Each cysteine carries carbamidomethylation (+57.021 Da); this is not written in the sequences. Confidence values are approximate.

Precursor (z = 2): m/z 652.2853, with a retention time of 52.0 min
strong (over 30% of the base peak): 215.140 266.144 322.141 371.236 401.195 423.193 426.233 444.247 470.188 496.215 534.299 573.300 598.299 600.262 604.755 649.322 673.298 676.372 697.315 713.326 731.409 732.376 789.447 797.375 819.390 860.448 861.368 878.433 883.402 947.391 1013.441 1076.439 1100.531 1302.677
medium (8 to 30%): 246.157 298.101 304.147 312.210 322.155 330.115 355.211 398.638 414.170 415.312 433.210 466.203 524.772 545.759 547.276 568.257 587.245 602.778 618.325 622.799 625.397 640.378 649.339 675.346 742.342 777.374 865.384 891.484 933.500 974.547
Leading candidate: NLESM[Oxidation]DYLM[Oxidation]R
Estimated confidence: good
Competing matches: none in contention
PTMs: oxidation on M5 and oxidation on M9 | Molecular formula: C53H86N14O20S2 | Monoisotopic mass: 1302.5584 Da | Error: -1.8 ppm | Bonds covered: 5 of 9 | Protein's organism: Schizosaccharomyces pombe
Fragment ions: 322.155: y2 | 371.236: y3-CH4SO | 534.299: y4-CH4SO | 598.299: y4 | 713.326: y5 | 947.391: y7 | 1076.439: y8

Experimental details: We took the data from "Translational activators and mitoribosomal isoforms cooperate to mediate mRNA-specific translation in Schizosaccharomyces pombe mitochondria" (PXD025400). Sample: Schizosaccharomyces pombe 927. Recorded for this sample: material: mitochondria; extract: anti-cMyc immunoprecipitate. Enzymatic digestion was performed using trypsin. Spectra from timsTOF Pro.